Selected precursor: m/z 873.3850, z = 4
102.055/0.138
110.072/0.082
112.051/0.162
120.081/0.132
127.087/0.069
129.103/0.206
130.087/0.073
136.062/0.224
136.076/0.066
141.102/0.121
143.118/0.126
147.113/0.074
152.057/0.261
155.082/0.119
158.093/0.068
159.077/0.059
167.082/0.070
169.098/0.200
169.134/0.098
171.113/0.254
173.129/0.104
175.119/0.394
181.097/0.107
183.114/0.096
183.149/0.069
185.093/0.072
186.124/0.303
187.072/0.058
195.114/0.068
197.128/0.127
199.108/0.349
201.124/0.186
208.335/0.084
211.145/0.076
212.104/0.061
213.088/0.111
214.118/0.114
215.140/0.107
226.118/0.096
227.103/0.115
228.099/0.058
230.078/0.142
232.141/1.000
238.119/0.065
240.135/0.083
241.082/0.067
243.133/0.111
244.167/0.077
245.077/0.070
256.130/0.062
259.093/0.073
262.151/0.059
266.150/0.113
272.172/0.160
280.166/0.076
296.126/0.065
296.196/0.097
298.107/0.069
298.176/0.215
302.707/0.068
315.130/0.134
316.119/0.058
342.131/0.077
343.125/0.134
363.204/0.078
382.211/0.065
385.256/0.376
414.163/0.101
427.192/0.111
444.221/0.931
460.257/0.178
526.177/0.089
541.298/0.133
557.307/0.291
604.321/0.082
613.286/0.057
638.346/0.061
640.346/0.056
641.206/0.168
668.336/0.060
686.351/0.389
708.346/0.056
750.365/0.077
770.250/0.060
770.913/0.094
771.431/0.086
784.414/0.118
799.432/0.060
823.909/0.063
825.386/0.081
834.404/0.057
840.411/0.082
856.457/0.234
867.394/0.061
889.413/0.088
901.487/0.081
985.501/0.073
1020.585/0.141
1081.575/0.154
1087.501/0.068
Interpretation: TPVPVAQHAPT[Phospho]PPPPAPES[Phospho]DDDEEGIEIPDGR
Chance of being right: 0.90
Could also be: nothing close
Mods: phosphorylation on T11 and phosphorylation on S19
Calculated monoisotopic mass: 3489.5015 Da
Error: +2.7 ppm
Matched intensity: 44%
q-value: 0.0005
From protein: Diploid state maintenance protein chpA (NCU03087, V5IRK3)
Position in protein: 95-126
Species: Neurospora crassa
Neutral mass: 3489.511 Da
Residues whose order the peaks leave open: T1-P2, P4-A9, P10-E23, P29-D30
Identified fragments: 175.12 (y1), 232.14 (y2), 444.22 (y4), 557.31 (y5), 686.35 (y6), 799.43 (y7), 856.46 (y8), 985.50 (y9), 199.11 (b2), 298.18 (b3), 901.49 (b9), 158.09 (y1-17), 427.19 (y4-17), 668.34 (y6-18), 181.10 (b2-18), 280.17 (b3-18), 1081.58 (b11-98), 541.30 (b11-98^2), 638.35 (b13-98^2), 770.91 (b16-98^2), 171.11 (a2), 266.15 (PPA internal), 296.20 (VPV internal), 363.20 (PPPA internal), 460.26 (PPPPA internal), 604.32 (PVAQHA internal), 102.06 (imm(E)), 110.07 (imm(H))

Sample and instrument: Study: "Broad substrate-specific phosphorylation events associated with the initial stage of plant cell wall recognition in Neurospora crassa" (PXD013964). Organism: Neurospora crassa. The sample: strain: FGSC 2489; genotype: wild type; medium: Vogel's salts, pre-grown on 2% sucrose; treatment: D-glucose; dose: 2 mM; time: 2 minute; extract: IMAC phosphopeptide enrichment. Proteolysis was carried out with trypsin. The instrument was Q Exactive.